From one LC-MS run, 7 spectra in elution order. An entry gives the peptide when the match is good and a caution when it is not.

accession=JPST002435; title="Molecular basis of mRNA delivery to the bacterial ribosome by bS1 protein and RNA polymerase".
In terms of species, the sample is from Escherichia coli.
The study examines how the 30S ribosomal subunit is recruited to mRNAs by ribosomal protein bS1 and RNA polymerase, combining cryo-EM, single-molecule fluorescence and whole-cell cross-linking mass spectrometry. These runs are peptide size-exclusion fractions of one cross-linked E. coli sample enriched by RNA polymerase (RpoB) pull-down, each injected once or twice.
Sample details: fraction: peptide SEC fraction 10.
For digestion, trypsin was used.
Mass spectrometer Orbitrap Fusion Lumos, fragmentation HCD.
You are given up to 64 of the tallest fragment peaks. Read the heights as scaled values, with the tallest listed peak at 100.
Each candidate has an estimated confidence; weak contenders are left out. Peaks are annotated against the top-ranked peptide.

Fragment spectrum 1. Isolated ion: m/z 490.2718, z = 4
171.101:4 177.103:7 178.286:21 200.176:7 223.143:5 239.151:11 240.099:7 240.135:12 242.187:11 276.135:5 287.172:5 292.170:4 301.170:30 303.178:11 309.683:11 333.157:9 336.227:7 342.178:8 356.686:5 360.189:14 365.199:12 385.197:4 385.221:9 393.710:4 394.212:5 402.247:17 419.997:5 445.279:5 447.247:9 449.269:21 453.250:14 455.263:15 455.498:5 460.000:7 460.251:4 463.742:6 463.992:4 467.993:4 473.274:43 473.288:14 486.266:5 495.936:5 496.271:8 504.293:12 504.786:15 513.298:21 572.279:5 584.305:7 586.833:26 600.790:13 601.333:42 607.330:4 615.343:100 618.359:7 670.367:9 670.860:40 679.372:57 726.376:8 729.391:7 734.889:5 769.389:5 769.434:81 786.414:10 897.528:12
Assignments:
276.135 int FQ
301.170 b6(2+)
303.178 y2
333.157 int QGF
342.178 b4-18
356.686 b7-17(2+)
360.189 b4
365.199 b7(2+)
385.197 b8-17(2+)
385.221 y7(2+)
393.710 b8(2+)
402.247 y3
445.279 a5
449.269 y8(2+)
453.250 b13(3+)
455.263 b5-18
473.274 b5
473.288 y4
495.936 b14(3+)
496.271 b14(3+) M+1
504.786 y9-17(2+)
513.298 y9(2+)
584.305 b6-17
586.833 y10(2+)
601.333 b6
615.343 y11(2+)
670.367 b13-18(2+)
670.860 b13-17(2+)
679.372 b13(2+)
729.391 b7
734.889 b14-17(2+)
769.389 b8-17
769.434 y7
786.414 b8
897.528 y8
Suggested sequence: KGSSLQQGFQKPAQAVNR[Methyl] - 90%
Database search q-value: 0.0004

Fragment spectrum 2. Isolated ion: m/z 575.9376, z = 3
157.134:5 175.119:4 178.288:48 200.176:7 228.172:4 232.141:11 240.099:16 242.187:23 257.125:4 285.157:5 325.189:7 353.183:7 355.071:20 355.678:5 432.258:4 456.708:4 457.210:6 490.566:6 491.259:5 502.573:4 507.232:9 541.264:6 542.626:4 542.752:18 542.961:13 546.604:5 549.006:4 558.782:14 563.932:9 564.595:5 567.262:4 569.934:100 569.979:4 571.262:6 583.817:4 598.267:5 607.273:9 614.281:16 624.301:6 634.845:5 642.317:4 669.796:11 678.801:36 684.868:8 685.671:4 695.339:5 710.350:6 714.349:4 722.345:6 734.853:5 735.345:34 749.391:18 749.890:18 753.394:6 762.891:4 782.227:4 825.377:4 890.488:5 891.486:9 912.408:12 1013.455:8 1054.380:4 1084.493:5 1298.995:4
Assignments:
240.099 b2-17
257.125 b2
353.183 b3-17
355.678 y5(2+)
432.258 y3
456.708 y7(2+)
490.566 y12(3+)
507.232 y8(2+)
542.752 y9(2+)
569.934 precursor-18(3+)
614.281 y10(2+)
624.301 b5-18
642.317 b5
669.796 y11-18(2+)
678.801 y11(2+)
695.339 b6-18
710.350 y5
735.345 y12(2+)
825.377 y6
912.408 y7
1013.455 y8
1084.493 y9
Suggested sequence: QQIEE[Methyl]ATSDYDREK - 65% / QQIE[Methyl]EATSDYDREK - 25%

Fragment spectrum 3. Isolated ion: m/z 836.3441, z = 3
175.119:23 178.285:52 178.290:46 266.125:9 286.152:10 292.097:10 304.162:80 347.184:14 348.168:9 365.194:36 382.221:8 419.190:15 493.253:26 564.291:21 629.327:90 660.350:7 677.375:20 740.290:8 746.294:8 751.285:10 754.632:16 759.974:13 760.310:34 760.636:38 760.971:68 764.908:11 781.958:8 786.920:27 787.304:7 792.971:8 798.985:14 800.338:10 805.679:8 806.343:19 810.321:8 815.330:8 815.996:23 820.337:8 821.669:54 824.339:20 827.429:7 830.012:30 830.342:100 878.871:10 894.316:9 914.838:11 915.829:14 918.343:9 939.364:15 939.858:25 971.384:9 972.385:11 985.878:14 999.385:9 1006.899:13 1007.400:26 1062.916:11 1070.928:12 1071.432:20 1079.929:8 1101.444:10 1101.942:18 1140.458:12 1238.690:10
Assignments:
175.119 y1
266.125 int HQ
286.152 y2-18
304.162 y2
347.184 b3-18
348.168 b3-17
365.194 b3
419.190 y3
493.253 b4
564.291 b5
629.327 y5
660.350 b6-17
677.375 b6
760.636 y19(3+)
760.971 y19(3+) M+1
830.342 precursor-18(3+)
915.829 y15(2+)
939.858 b16(2+)
1062.916 y18-18(2+)
1140.458 y19(2+)
Suggested sequence: LNHQAISATHC[Carbamidomethyl]C[Carbamidomethyl]EC[Carbamidomethyl]GDPIDER + an aluminium ion in place of three protons (+23.958 Da) (site open) - 40%

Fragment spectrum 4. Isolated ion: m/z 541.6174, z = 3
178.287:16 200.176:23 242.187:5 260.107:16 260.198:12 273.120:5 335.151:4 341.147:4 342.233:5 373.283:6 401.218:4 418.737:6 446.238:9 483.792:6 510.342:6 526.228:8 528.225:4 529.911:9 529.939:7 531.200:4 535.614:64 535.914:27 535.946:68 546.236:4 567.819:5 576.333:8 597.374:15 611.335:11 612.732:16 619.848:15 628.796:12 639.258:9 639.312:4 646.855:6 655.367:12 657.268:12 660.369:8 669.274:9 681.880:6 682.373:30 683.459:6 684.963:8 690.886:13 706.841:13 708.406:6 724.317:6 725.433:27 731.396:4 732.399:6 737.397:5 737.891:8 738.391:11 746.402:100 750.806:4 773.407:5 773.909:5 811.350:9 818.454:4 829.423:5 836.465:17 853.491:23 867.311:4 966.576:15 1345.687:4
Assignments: nothing assigned
Suggested sequence: unknown

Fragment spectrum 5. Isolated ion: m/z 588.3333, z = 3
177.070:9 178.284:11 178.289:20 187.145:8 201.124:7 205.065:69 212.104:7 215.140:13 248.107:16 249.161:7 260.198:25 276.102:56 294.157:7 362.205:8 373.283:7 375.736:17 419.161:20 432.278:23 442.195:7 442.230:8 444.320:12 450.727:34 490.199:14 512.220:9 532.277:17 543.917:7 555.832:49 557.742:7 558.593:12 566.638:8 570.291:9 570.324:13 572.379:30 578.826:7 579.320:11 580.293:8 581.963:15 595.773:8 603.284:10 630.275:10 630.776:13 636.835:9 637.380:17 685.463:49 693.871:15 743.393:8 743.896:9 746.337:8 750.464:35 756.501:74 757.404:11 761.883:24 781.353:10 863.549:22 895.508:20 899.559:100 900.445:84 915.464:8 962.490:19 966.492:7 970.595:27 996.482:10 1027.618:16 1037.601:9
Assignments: nothing assigned
Suggested sequence: unidentified

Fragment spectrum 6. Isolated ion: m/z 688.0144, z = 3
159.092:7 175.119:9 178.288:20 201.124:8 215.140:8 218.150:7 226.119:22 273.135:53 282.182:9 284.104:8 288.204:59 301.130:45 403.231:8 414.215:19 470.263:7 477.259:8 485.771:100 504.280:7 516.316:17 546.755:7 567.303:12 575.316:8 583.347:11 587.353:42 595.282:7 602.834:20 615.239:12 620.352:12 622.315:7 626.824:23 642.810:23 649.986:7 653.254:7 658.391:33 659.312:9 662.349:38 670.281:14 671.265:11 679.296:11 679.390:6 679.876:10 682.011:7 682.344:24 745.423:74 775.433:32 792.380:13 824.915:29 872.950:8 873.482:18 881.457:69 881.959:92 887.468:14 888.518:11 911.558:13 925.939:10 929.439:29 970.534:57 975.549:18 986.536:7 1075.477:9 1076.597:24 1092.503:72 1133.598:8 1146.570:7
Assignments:
159.092 immonium W
175.119 y1
226.119 int PQ
273.135 a2
284.104 b2-17
288.204 y2
301.130 b2
403.231 y3
414.215 b3
477.259 y9-17(2+)
485.771 y9(2+)
516.316 y4
546.755 b8(2+)
567.303 y10(2+)
587.353 y5
595.282 b9(2+)
658.391 y6
659.312 b10(2+)
682.011 precursor-18(3+)
682.344 precursor-17(3+)
745.423 y7
824.915 y14(2+)
872.950 y15-17(2+)
873.482 y8
881.457 y15(2+)
881.959 y15(2+) M+1
929.439 b7
970.534 y9
1075.477 b8-17
1092.503 b8
1133.598 y10
Suggested sequence: NWIDKEE[Methyl]YPQSAAIDLR - 35% / NWIDKE[Methyl]EYPQSAAIDLR - 35% / NWID[Methyl]KEEYPQSAAIDLR - 15%

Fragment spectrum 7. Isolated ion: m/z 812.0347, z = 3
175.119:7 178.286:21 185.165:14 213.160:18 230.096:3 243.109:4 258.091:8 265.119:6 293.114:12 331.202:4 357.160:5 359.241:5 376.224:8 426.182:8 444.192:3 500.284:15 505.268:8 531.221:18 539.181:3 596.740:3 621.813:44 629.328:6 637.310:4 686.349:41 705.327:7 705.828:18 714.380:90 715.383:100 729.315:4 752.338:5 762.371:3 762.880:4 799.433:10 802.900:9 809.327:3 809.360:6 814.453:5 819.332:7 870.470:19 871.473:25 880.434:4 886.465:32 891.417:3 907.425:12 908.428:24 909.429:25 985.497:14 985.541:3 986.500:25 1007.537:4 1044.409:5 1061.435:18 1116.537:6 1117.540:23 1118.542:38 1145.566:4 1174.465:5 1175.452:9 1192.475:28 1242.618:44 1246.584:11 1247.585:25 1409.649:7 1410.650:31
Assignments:
175.119 y1
357.160 int QMP
444.192 int PC[Carbamidomethyl]VS
500.284 y4
621.813 y11(2+)
629.328 y5
686.349 y6
799.433 y7
819.332 b7
886.465 y8
985.541 y9
1044.409 b9-17
1061.435 b9
1145.566 y10
1174.465 b10-18
1175.452 b10-17
1192.475 b10
1242.618 y11
Suggested sequence: SN[Deamidated]QNTC[Carbamidomethyl]INQMPC[Carbamidomethyl]VSLGEPVER - 40% / SNQN[Deamidated]TC[Carbamidomethyl]INQMPC[Carbamidomethyl]VSLGEPVER - 40%